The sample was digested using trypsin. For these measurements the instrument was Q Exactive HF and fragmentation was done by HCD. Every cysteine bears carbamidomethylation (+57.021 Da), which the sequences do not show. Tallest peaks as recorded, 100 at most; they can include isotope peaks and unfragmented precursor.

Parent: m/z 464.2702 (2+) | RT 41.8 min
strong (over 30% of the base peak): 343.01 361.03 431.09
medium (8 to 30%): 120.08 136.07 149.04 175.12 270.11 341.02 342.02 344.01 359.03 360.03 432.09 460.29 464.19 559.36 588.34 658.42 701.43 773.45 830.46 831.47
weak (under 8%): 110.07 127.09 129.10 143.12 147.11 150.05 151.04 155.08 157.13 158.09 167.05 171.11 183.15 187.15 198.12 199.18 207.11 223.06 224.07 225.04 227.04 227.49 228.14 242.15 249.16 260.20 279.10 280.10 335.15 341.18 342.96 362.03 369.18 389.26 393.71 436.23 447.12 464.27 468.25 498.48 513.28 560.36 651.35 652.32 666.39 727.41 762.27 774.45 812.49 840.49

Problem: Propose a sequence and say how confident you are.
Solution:
1. PGDVVLTAR (probable, 90%)

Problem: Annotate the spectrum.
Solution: y1 at 175.12 | y4 at 460.29 | y5 at 559.36 | y6 at 658.42 | y7 at 773.45 | y8 at 830.46 | b2 at 155.08 | b3 at 270.11 | b4 at 369.18 | b5 at 468.25 | y1-NH3 at 158.09 | a2 at 127.09 | a4 at 341.18 | y5 isotope at 560.36 | y7 isotope at 774.45 | y8 isotope at 831.47

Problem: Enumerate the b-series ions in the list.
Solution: b2, b3, b4 and b5.

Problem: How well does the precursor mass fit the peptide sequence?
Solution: Theoretical m/z = 464.2665, thus error = +7.9 ppm.

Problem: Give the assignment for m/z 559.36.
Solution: The ion y5 accounts for m/z 559.36: the last 5 residues (VLTAR), charge 1+.